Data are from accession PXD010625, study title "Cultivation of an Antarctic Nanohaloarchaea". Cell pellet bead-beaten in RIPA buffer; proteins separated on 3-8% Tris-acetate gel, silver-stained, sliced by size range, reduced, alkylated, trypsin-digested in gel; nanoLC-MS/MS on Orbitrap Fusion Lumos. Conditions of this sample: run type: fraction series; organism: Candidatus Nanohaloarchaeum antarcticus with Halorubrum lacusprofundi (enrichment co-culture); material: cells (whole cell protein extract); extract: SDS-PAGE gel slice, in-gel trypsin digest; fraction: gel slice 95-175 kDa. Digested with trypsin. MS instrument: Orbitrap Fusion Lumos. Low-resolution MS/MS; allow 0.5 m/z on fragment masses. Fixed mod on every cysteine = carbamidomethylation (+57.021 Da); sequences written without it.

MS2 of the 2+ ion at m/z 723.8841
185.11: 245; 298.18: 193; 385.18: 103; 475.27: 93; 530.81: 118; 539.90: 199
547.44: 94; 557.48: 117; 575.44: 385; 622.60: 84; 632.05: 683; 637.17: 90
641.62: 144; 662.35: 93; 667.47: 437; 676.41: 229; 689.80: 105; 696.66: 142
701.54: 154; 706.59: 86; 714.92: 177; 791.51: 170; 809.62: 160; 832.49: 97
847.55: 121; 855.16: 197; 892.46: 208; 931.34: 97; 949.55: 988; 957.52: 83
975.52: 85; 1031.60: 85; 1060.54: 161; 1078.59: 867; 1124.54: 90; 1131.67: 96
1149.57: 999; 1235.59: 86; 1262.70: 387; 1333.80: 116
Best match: IALAEGTDEKMIR, 99%
Monoisotopic mass: 1445.7548 Da
Precursor mass error: -0.8 ppm
Intensity explained: 76%
Bonds covered: 9 of 12
Fragment matches:
185.11: 245 b2; 298.18: 193 b3; 385.18: 103 n/a; 475.27: 93 y8 2+; 530.81: 118 y9-H2O 2+; 539.90: 199 y9 2+
547.44: 94 y4; 557.48: 117 n/a; 575.44: 385 y10 2+; 622.60: 84 n/a; 632.05: 683 y11 2+; 637.17: 90 n/a
641.62: 144 n/a; 662.35: 93 n/a; 667.47: 437 y12 2+; 676.41: 229 y5; 689.80: 105 n/a; 696.66: 142 n/a
701.54: 154 n/a; 706.59: 86 n/a; 714.92: 177 prec-H2O 2+; 791.51: 170 y6; 809.62: 160 n/a; 832.49: 97 n/a
847.55: 121 n/a; 855.16: 197 n/a; 892.46: 208 y7; 931.34: 97 n/a; 949.55: 988 y8; 957.52: 83 n/a
975.52: 85 n/a; 1031.60: 85 n/a; 1060.54: 161 y9-H2O; 1078.59: 867 y9; 1124.54: 90 n/a; 1131.67: 96 y10-H2O or a11
1149.57: 999 y10; 1235.59: 86 n/a; 1262.70: 387 y11; 1333.80: 116 y12